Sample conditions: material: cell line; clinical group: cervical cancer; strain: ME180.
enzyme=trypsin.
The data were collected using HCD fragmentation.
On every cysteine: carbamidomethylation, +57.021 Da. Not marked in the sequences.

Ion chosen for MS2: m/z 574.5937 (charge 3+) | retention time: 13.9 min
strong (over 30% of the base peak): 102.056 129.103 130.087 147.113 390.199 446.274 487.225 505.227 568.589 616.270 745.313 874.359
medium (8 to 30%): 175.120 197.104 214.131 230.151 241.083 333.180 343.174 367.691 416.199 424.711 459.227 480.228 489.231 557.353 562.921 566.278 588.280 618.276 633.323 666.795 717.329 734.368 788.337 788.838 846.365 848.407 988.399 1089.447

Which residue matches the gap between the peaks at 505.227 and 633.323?
Observed difference: 128.096. Matching residue: lysine (K). Residue mass: 128.095.

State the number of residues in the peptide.
A total of 16 residues.

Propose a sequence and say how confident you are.
RADSGEEENTKN(deam)GGEK (very high)

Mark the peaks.
102.06 [immonium E]; 129.10 [y1-H2O]; 130.09 [y1-NH3]; 147.11 [y1]; 230.15 [int. TK]; 333.18 [y3]; 343.17 [b3]; 367.69 [y7 2+]; 390.20 [y4]; 416.20 [y8-NH3 2+]; 424.71 [y8 2+]; 480.23 [y9-H2O 2+]; 487.23 [b5]; 489.23 [y9 2+]; 505.23 [y5]; 568.59 [parent-H2O 3+]; 588.28 [a6]; 616.27 [b6]; 618.28 [y11 2+]; 633.32 [y6]; 666.80 [b12 2+]; 734.37 [y7]; 745.31 [b7]; 788.34 [b15 2+]; 788.84 [b15 2+ isotope]; 846.37 [a8]; 848.41 [y8]; 874.36 [b8]; 988.40 [b9]; 1089.45 [b10]